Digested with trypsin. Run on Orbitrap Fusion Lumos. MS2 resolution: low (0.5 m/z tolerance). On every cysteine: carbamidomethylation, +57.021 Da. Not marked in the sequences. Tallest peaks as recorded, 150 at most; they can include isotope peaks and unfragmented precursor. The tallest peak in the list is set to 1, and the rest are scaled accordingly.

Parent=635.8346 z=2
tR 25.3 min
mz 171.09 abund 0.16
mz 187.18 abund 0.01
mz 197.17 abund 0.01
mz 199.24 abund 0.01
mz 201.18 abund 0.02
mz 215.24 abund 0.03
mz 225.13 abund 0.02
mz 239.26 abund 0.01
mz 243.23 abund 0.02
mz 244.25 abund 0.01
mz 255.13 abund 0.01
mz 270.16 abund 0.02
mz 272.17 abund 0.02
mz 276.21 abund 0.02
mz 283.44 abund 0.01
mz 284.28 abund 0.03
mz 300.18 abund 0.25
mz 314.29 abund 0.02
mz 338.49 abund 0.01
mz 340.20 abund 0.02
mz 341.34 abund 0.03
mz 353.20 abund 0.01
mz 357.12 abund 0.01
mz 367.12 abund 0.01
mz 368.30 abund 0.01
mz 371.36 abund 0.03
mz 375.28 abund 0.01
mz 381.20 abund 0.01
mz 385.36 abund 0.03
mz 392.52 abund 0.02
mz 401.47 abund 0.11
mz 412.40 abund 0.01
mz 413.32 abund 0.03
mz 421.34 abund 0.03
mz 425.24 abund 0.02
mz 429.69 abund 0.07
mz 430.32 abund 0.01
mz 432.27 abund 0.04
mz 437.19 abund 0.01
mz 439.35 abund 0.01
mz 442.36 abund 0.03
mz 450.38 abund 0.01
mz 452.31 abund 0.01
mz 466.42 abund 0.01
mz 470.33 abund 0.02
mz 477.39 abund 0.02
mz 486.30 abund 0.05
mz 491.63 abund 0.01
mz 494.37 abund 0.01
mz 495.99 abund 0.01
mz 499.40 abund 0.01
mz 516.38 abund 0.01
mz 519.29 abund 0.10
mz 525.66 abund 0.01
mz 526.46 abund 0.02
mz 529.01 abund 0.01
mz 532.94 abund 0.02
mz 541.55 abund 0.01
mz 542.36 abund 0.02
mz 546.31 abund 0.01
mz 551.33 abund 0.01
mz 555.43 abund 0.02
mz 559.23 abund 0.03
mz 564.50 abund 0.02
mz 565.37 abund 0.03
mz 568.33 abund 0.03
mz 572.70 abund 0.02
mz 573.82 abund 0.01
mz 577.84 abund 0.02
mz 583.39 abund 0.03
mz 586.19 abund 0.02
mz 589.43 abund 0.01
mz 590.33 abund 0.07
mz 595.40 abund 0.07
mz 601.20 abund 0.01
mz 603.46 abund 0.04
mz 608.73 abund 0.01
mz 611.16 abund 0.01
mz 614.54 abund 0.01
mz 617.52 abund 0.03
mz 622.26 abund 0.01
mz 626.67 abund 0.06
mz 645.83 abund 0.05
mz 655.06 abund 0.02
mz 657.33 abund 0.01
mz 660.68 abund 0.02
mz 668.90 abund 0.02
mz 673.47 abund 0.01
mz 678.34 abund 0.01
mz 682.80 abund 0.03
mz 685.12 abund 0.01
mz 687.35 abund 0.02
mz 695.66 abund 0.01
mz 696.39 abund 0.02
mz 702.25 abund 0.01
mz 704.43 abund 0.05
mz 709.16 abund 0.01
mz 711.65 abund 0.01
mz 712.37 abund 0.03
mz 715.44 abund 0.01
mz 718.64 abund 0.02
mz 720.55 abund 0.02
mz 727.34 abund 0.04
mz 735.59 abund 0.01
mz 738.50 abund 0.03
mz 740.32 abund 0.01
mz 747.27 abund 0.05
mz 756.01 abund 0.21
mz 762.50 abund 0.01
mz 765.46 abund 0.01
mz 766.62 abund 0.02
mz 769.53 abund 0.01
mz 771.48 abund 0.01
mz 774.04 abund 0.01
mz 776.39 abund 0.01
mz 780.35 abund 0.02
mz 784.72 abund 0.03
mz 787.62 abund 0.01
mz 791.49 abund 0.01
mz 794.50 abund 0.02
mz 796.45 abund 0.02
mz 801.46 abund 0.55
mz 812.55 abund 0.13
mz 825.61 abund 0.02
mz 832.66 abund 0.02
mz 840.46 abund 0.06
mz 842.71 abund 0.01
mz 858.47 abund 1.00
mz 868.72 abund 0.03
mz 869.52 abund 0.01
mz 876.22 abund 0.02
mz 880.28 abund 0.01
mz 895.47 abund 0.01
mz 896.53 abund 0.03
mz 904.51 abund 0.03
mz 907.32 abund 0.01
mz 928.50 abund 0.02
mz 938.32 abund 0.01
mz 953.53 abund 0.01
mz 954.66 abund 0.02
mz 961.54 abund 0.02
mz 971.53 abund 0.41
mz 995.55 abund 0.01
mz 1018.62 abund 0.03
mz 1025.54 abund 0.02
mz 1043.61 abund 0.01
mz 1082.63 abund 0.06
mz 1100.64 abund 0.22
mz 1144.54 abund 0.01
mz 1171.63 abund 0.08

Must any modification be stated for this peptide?
Modifications to report: none.

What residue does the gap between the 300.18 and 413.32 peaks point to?
Gap 113.14: leucine or isoleucine (L/I), residue mass 113.08.

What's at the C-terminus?
K = lysine.

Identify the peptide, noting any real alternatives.
VAELGPNASGVEK
How sure: 99%

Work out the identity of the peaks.
- b2, 171.09
- b3, 300.18
- a4, 385.36
- y8(2+), 401.47
- b4, 413.32
- y4, 432.27
- a5, 442.36
- b5, 470.33
- y10(2+), 486.30
- y5, 519.29
- y6, 590.33
- y7, 704.43
- y8, 801.46
- y9-18, 840.46
- y9, 858.47
- b10, 896.53
- y10, 971.53
- y11-18, 1082.63
- y11, 1100.64
- y12, 1171.63

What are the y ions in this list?
y4, y5, y6, y7, y8, y9, y10, y11 and y12.

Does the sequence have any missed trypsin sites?
Missed sites: 0.

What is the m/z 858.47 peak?
The peak at m/z 858.47 comes from y9, that is, the last 9 residues (GPNASGVEK), charge 1+.